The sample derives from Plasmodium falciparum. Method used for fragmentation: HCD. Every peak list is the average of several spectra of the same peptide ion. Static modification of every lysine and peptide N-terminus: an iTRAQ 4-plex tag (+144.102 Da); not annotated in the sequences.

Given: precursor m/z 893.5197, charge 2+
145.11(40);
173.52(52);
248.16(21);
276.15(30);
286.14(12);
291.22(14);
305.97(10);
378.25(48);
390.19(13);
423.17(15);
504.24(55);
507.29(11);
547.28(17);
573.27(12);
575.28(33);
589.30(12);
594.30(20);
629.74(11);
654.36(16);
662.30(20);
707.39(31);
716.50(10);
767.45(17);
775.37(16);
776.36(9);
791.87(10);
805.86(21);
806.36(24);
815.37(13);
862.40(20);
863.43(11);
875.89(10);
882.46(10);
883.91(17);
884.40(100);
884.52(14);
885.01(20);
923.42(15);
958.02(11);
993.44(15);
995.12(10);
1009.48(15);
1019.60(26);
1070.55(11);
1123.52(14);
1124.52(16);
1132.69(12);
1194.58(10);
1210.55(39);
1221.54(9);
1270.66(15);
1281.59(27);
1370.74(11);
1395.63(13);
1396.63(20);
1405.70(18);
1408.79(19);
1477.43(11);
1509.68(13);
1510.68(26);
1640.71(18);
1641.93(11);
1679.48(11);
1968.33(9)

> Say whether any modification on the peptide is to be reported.
No, there is none to report.

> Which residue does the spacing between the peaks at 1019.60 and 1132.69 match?
The gap comes to 113.09. The residue that fits is leucine or isoleucine (L/I), residue mass 113.08.

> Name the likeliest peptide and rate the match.
KVSITSDLFESK
Match confidence: 99%
Also possible: none

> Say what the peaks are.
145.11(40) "cleaved tag";
173.52(52) "none";
248.16(21) "none";
276.15(30) "none";
286.14(12) "none";
291.22(14) "y1+";
305.97(10) "none";
378.25(48) "y2+";
390.19(13) "none";
423.17(15) "none";
504.24(55) "none";
507.29(11) "y3+";
547.28(17) "none";
573.27(12) "none";
575.28(33) "none";
589.30(12) "none";
594.30(20) "none";
629.74(11) "none";
654.36(16) "y4+";
662.30(20) "none";
707.39(31) "none";
716.50(10) "b4+";
767.45(17) "y5+";
775.37(16) "none";
776.36(9) "none";
791.87(10) "none";
805.86(21) "none";
806.36(24) "none";
815.37(13) "none";
862.40(20) "none";
863.43(11) "none";
875.89(10) "none";
882.46(10) "y6+";
883.91(17) "none";
884.40(100) "none";
884.52(14) "p-H2O++";
885.01(20) "p-NH3++";
923.42(15) "none";
958.02(11) "none";
993.44(15) "none";
995.12(10) "none";
1009.48(15) "none";
1019.60(26) "b7+";
1070.55(11) "y8+";
1123.52(14) "none";
1124.52(16) "none";
1132.69(12) "b8+";
1194.58(10) "none";
1210.55(39) "none";
1221.54(9) "none";
1270.66(15) "y10+";
1281.59(27) "none";
1370.74(11) "none";
1395.63(13) "none";
1396.63(20) "none";
1405.70(18) "none";
1408.79(19) "b10+";
1477.43(11) "none";
1509.68(13) "none";
1510.68(26) "none";
1640.71(18) "none";
1641.93(11) "none";
1679.48(11) "none";
1968.33(9) "none"

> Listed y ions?
y1, y2, y3, y4, y5, y6, y8 and y10.

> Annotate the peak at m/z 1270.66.
You are looking at y10+ at m/z 1270.66, which corresponds to the last 10 residues (SITSDLFESK), charge 1+.

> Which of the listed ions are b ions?
b4, b7, b8 and b10.

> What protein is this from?
Serine hydroxymethyltransferase (SHMT, Q8I566), residues 140 to 151.